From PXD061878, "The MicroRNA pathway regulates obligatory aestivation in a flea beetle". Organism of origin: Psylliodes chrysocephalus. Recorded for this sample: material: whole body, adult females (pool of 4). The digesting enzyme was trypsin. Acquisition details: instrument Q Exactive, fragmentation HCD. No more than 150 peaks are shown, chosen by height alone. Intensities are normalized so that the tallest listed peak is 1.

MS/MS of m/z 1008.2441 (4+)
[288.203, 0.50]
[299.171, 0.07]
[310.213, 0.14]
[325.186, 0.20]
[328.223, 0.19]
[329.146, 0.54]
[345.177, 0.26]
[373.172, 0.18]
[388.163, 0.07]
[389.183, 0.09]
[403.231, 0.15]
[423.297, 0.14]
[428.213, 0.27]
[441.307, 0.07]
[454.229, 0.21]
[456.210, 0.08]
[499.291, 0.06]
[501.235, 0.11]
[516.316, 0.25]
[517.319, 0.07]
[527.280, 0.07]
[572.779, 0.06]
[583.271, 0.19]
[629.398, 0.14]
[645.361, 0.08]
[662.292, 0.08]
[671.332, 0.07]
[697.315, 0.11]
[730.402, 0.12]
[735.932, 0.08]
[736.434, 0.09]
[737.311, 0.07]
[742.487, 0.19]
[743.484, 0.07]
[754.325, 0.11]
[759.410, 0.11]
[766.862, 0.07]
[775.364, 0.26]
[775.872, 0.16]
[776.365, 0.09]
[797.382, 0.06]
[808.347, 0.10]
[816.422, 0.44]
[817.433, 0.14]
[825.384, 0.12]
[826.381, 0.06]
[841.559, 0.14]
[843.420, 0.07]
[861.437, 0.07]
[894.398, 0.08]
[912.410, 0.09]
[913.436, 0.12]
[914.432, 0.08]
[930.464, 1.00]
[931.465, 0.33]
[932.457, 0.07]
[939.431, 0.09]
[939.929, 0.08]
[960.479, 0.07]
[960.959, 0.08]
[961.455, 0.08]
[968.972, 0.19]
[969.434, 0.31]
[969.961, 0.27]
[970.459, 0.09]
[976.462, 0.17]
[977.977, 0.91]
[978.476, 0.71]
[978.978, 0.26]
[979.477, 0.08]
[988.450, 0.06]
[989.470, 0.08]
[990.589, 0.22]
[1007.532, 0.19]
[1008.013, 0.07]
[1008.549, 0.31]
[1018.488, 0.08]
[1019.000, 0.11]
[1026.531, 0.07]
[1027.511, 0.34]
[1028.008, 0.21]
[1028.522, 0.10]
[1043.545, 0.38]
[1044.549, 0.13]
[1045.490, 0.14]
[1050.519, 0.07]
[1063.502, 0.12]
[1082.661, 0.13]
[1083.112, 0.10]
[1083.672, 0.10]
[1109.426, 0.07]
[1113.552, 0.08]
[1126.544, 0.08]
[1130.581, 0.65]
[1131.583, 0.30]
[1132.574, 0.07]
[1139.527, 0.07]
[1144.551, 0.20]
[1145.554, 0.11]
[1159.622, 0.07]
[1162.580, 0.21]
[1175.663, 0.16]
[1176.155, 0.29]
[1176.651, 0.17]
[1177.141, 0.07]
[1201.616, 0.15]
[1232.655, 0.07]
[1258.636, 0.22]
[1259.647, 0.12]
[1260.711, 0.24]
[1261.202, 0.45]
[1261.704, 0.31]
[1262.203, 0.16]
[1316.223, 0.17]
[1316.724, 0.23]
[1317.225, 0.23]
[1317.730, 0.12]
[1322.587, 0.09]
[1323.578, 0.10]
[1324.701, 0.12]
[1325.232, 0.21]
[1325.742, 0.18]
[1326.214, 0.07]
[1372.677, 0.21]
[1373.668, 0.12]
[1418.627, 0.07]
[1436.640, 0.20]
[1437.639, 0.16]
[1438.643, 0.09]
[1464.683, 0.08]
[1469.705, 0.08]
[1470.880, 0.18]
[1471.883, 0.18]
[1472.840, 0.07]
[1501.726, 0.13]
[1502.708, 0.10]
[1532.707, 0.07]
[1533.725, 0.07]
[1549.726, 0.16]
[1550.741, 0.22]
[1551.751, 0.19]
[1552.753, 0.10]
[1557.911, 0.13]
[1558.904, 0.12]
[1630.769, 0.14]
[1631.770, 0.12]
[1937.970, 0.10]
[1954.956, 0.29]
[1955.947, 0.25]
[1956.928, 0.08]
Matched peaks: 288.203 -> y2, 310.213 -> b3-H2O, 325.186 -> int(PNL), 328.223 -> b3, 329.146 -> int(VND), 388.163 -> int(C(cam)NI), 403.231 -> y3, 423.297 -> b4-H2O, 428.213 -> int(VNDV), 441.307 -> b4, 454.229 -> int(PNLE), 499.291 -> y4-NH3, 516.316 -> y4, 517.319 -> y4 iso1, 583.271 -> int(PNLEE), 645.361 -> y5, 697.315 -> int(PNLEEN), 730.402 -> b7, 759.410 -> y6, 816.422 -> y7, 817.433 -> y7 iso1, 843.420 -> b8-H2O, 861.437 -> b8, 913.436 -> y8-NH3, 914.432 -> y8-NH3 iso1, 930.464 -> y8, 931.465 -> y8 iso1, 968.972 -> y18-H2O²⁺, 976.462 -> b9, 977.977 -> y18²⁺, 978.476 -> y18²⁺ iso1, 978.978 -> y18²⁺ iso2, 979.477 -> y18²⁺ iso3, 1026.531 -> y9-NH3, 1027.511 -> y19²⁺, 1028.008 -> y19²⁺ iso1, 1043.545 -> y9, 1044.549 -> y9 iso1, 1045.490 -> b10-H2O, 1063.502 -> b10, 1113.552 -> y10-NH3, 1130.581 -> y10, 1131.583 -> y10 iso1, 1144.551 -> b11-H2O, 1145.554 -> b11-H2O iso1, 1162.580 -> b11, 1201.616 -> y11, 1258.636 -> y12, 1259.647 -> y12 iso1, 1322.587 -> b12, 1372.677 -> y13, 1418.627 -> b13-H2O, 1436.640 -> b13, 1437.639 -> b13 iso1, 1438.643 -> b13 iso2, 1501.726 -> y14, 1532.707 -> b14-NH3, 1549.726 -> b14, 1550.741 -> b14 iso1, 1551.751 -> b14 iso2, 1552.753 -> b14 iso3, 1630.769 -> y15, 1631.770 -> y15 iso1, 1954.956 -> y18, 1955.947 -> y18 iso1
Sequence: LLTLSSDMDSVC(cam)NIVNDVVPNLEENGASINGNELDLR - 0.99
Modifications: carbamidomethylation on C12 | Molecular formula: C167H277N47O64S2 | Monoisotopic mass: 4028.9307 Da | Bonds covered: 26 of 36 | Residues whose order the peaks leave open: L1-T3, S5-D7, V15-V18, P20-L22, L36-R37